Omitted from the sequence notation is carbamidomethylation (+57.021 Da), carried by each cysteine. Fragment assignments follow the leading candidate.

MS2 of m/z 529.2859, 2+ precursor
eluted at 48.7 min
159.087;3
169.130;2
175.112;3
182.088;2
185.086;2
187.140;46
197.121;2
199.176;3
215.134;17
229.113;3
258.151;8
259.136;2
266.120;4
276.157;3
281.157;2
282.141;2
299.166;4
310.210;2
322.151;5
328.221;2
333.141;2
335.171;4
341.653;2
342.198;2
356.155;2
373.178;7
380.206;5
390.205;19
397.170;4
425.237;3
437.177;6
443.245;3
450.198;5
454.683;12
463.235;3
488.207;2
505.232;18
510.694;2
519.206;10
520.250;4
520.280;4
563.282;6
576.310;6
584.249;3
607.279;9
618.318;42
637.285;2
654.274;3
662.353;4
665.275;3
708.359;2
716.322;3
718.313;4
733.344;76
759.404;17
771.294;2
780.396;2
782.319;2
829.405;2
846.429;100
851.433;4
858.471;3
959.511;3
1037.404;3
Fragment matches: 335.171 y3 | 450.198 y4 | 563.282 y5 | 662.353 y6 | 759.404 y7 | 380.206 y7(2+) | 858.471 y8 | 299.166 b3 | 182.088 b2-H2O | 281.157 b3-H2O | 282.141 b3-NH3 | 520.280 precursor-H2O(2+)
Proposed sequence: QAVPVLN(deam)GMK (confidence 0.85)
Modifications: deamidation on N7; Molecular formula: C46H80N12O14S; Mass error: -6.2 ppm; Intensity explained: 11%; Cleavages seen: 6 of 9; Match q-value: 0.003; Neutral mass: 1056.557 Da; Residues the ladder does not order: Q1-A2, G8-K10

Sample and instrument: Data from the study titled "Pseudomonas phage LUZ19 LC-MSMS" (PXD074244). Taxonomy: Pseudomonas phage LUZ19. Digestion: trypsin. Acquired on impact II.